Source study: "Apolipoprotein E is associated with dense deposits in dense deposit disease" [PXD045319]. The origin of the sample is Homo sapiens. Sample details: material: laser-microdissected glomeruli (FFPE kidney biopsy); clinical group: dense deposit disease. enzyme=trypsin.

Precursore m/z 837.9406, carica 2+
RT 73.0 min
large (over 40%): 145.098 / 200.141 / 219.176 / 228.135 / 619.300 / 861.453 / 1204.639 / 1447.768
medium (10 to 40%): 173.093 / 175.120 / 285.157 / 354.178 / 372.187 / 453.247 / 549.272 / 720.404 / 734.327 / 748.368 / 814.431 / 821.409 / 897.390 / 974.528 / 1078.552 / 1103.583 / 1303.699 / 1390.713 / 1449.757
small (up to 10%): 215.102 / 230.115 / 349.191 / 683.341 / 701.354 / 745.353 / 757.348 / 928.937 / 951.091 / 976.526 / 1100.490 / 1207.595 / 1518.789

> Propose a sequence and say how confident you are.
(+57.02)-VAGSVTELIQAAEAMK (prob. 85%); alternatively something else (prob. 15%)

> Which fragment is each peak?
200.141 a2; 228.135 b2; 285.157 b3; 349.191 y3; 354.178 b4-H2O; 372.187 b4; 453.247 b5-H2O; 549.272 y5; 683.341 b7-H2O; 701.354 b7; 748.368 y7; 814.431 b8; 861.453 y8; 974.528 y9; 1103.583 y10; 1204.639 y11; 1303.699 y12; 1390.713 y13; 1447.768 y14; 1518.789 y15

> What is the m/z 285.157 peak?
The peak at m/z 285.157 belongs to b3, i.e. the first 3 residues (VAG), charge 1+.